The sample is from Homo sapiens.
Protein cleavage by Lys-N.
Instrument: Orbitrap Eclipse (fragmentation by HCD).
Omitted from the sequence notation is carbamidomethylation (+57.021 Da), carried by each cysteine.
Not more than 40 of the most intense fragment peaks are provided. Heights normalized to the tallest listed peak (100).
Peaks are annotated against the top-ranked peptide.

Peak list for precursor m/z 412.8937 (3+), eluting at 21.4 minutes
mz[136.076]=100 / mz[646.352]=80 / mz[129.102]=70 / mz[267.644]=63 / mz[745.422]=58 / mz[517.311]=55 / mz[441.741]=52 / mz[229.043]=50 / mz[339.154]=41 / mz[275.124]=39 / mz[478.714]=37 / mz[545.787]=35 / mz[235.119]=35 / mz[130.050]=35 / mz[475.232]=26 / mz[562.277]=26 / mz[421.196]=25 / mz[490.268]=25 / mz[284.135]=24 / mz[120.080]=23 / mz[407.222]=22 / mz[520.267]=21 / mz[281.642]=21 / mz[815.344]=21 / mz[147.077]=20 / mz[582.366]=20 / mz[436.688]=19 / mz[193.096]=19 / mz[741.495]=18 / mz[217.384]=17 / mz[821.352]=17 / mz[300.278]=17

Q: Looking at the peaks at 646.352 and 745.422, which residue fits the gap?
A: Gap of 99.070 observed, consistent with residue mass 99.068 for valine (V).

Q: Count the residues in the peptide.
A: Length: 10 residues.

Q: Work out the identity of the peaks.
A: y4 at 517.311, y5 +E at 646.352, y6 +V at 745.422, y7(2+) +H at 441.741, y8(2+) +P at 490.268, y9-H2O(2+) at 545.787, b4-NH3 at 475.232, prec-NH3(3+) at 407.222

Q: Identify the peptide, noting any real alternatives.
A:
1) KEPHVEQITR	99%

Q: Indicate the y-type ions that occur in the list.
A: y4, y5, y6, y7 and y8.

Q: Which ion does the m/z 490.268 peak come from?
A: At m/z 490.268 the ion is y8(2+), which denotes the last 8 residues (PHVEQITR), charge 2+.